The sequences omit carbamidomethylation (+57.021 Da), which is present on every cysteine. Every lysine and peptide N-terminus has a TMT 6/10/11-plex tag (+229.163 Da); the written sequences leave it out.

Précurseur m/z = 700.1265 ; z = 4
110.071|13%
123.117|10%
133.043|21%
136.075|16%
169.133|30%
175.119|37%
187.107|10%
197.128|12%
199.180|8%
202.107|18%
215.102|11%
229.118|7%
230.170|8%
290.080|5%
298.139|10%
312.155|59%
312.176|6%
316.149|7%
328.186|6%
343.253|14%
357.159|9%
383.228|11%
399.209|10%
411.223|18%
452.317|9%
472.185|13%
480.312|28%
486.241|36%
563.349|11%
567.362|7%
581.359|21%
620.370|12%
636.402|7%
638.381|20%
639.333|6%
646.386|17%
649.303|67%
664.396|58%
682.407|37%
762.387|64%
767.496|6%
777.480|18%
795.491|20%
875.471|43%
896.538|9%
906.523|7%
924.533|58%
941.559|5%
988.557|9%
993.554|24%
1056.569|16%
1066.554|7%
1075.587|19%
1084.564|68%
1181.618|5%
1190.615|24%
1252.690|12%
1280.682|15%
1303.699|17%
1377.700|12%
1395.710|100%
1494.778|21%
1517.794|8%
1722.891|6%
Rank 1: LHTTLECPVDVLDSLLLYSSHR 99%
PTMs: only the fixed ones
Elemental formula: C121[13C]4H202N31[15N]O38S
Mass error: +3.1 ppm
Share of listed intensity explained: 89%
Cleavages seen: 21 of 21
Protein match: F-box domain-containing protein (NEMVEDRAFT_v1g200069, A7RPB7)
Organism: Nematostella vectensis
Neutral mass: 2796.477 Da
Residues the ladder does not order: none
Assigned peaks: 110.071 is imm. H; 133.043 is imm. C(cam); 136.075 is imm. Y; 169.133 is int PV-CO; 175.119 is y1; 187.107 is int VD-CO; 197.128 is int PV; 215.102 is int VD; 229.118 is int LD; 230.170 is intact tag; 290.080 is int EC; 312.155 is int PVD; 312.176 is y2; 316.149 is y5-H2O 2+; 328.186 is int DVL; 343.253 is b1; 357.159 is int CPV; 399.209 is y3; 411.223 is int PVDV; 452.317 is a2; 472.185 is int CPVD; 480.312 is b2; 486.241 is y4; 563.349 is b3-H2O; 581.359 is b3; 639.333 is int PVDVLD; 649.303 is y5; 664.396 is b4-H2O; 682.407 is b4; 762.387 is y6; 767.496 is a5; 777.480 is b5-H2O; 795.491 is b5; 875.471 is y7; 896.538 is a6; 906.523 is b6-H2O; 924.533 is b6; 988.557 is y8; 1056.569 is a7; 1066.554 is b7-H2O; 1075.587 is y9; 1084.564 is b7; 1181.618 is b8; 1190.615 is y10; 1252.690 is a9; 1280.682 is b9; 1303.699 is y11; 1377.700 is b10-H2O; 1395.710 is b10; 1494.778 is b11; 1517.794 is y13; 1722.891 is b13

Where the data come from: Organism of origin: Nematostella vectensis. Sample details: material: decellularized mesoglea (extracellular matrix). enzyme=trypsin. Instrument = Q Exactive.